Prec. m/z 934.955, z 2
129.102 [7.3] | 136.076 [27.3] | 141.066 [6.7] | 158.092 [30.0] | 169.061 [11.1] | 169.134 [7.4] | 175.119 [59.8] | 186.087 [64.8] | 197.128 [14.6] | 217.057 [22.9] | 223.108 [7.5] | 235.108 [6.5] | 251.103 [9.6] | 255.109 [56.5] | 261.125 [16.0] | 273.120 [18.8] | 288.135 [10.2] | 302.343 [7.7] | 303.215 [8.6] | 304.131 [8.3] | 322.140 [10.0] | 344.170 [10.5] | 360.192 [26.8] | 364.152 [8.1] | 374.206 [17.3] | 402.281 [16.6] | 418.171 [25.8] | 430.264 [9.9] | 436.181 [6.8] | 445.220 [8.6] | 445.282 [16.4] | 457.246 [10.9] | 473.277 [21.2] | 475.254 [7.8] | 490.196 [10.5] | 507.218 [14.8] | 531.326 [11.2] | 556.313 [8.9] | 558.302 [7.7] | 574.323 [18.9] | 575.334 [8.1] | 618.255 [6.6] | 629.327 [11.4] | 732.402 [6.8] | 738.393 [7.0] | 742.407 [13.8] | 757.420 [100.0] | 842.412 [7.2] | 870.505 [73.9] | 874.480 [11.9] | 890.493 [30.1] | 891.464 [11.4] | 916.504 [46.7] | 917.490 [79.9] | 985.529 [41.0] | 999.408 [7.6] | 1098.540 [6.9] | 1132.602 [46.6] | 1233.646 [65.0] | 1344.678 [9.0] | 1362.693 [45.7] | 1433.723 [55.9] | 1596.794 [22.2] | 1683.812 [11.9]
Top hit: NASYAETFDLPEEVRK [99%]
Mods: none
Bonds covered: 12 of 15
Precursor neutral mass: 1867.895 Da
Residues whose order the peaks leave open: N1-A2, P11-E12, R15-K16
Explained peaks: y2 (303.215); y3 (402.281); y4 (531.326); y6 (757.420); y7 (870.505); y8 (985.529); y9 (1132.602); y10 (1233.646); y11 (1362.693); y12 (1433.723); y13 (1596.794); y14 (1683.812); y14²⁺ (842.412); b2 (186.087); b3 (273.120); b4 (436.181); b5 (507.218); b9 (999.408); y1-H2O (129.102); y11-H2O (1344.678); b2-NH3 (169.061); b3-H2O (255.109); b4-H2O (418.171); b5-NH3 (490.196); b6-H2O (618.255); a2 (158.092); internal-SY-CO (223.108); internal-YA (235.108); internal-SY (251.103); internal-ASY-H2O (304.131); internal-ASY (322.140); internal-YAE (364.152); immonium Y (136.076)

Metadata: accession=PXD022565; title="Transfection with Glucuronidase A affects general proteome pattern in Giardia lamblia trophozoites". Source species: Giardia duodenalis assemblage B. Sample details: strain: WBC6; material: trophozoites; genotype: wild type (untransfected); medium: modified TYI-S-33. Protein digestion was performed with trypsin. For these measurements the instrument was Q Exactive HF and fragmentation was done by HCD.